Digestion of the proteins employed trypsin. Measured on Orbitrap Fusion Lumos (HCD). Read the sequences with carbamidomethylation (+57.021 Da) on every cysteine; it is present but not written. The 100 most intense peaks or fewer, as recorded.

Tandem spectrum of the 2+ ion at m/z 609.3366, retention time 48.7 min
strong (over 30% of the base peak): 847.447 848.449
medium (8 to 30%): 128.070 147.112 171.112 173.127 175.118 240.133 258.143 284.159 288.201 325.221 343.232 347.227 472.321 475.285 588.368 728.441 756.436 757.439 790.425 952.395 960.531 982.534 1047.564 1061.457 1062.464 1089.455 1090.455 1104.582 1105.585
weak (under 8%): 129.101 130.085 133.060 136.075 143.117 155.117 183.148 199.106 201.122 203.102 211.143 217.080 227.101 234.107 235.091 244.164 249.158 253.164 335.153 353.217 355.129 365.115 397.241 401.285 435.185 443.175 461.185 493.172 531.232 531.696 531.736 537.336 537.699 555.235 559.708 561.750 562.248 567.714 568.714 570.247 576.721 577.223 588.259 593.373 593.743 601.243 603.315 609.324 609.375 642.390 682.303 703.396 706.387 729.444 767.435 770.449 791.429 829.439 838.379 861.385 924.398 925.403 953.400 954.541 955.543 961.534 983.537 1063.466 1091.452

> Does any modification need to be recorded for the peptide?
No modification to report.

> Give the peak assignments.
147.112 y1 | 347.227 y3 | 475.285 y5 | 588.368 y6 | 703.396 y7 | 790.425 y8 | 847.447 y9 | 960.531 y10 | 1047.564 y11 | 1104.582 y12 | 171.112 b2 | 258.143 b3 | 129.101 y1-H2O | 130.085 y1-NH3 | 829.439 y9-H2O | 240.133 b3-H2O | 353.217 b4-H2O | 143.117 a2 | 791.429 y8 13C | 848.449 y9 13C | 961.534 y10 13C | 1105.585 y12 13C

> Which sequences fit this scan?
  LGSIGSDLGASIK (confident, 99%)

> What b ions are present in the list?
b2 and b3.

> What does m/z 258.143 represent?
You are looking at b3 at m/z 258.143, which corresponds to the first 3 residues (LGS), charge 1+.

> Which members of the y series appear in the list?
y1, y3, y5, y6, y7, y8, y9, y10, y11 and y12.

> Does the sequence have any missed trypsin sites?
Zero missed sites.